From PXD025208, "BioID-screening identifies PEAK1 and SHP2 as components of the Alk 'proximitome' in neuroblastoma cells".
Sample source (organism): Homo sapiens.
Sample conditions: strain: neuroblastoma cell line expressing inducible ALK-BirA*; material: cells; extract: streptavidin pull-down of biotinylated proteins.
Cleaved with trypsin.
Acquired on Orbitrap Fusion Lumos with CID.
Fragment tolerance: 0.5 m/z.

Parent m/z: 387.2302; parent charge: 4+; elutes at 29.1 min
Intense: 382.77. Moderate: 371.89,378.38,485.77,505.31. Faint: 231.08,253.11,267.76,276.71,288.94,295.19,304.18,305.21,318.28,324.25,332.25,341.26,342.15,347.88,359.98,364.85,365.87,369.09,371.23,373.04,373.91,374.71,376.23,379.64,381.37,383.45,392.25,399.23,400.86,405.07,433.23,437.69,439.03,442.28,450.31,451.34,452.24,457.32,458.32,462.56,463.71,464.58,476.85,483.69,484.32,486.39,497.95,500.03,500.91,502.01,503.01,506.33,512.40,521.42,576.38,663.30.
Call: (tmtpro)-SLASHGHTK(tmtpro), probability 99%
Formula: C55[13C]14H114N16[15N]4O19
Precursor error: -0.2 ppm
Intensity explained: 45%
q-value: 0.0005
Organism: Homo sapiens
Peak annotations:
precursor-H2O++++	382.77
y6++	485.77
b2	505.31
y5++	442.28
y7++	521.42
b3	576.38
y4++	373.91
y1	451.34
b1	392.25
b2 iso1	506.33
y1 iso1	452.24